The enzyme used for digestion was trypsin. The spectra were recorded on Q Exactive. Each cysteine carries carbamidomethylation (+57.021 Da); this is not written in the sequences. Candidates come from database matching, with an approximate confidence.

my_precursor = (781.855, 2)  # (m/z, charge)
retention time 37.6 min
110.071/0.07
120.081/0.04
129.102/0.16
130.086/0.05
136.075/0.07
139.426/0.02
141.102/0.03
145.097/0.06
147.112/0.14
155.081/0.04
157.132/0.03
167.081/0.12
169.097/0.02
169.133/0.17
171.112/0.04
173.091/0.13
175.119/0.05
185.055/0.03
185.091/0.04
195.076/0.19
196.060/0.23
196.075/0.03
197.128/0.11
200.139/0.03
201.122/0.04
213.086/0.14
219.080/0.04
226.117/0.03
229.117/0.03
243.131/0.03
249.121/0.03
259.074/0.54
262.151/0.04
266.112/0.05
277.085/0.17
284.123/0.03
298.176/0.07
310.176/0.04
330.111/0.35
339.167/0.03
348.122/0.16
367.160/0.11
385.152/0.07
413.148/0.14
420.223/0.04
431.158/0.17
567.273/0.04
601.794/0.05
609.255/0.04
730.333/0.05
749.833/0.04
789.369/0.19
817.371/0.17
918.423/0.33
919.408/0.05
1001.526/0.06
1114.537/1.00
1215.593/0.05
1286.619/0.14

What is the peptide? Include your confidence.
EM[Oxidation]ATPVTSYEQYK, probability 0.99

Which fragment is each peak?
- y1-18, 129.102
- y1-17, 130.086
- imm(Y), 136.075
- AT-28 internal, 145.097
- y1, 147.112
- AT-18 internal, 155.081
- PV-28 internal, 169.133
- AT internal, 173.091
- PV internal, 197.128
- VT internal, 201.122
- b2-64, 213.086
- M[Oxidation]A internal, 219.080
- b2-18, 259.074
- b2, 277.085
- b3-64, 284.123
- TPV internal, 298.176
- y2, 310.176
- b3-18, 330.111
- b3, 348.122
- y3-18, 420.223
- b4-18, 431.158
- y4, 567.273
- y5, 730.333
- y6, 817.371
- y7, 918.423
- y9, 1114.537
- y10, 1215.593
- y11, 1286.619

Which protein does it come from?
Uncharacterized protein (PANT1444_LOCUS16853, A0A7S0F3G3), residues 186 to 198.

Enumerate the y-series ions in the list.
y1, y2, y4, y5, y6, y7, y9, y10 and y11.

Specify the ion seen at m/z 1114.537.
Assignment for m/z 1114.537: y9, i.e. the last 9 residues (PVTSYEQYK), charge 1+.

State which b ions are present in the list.
b2 and b3.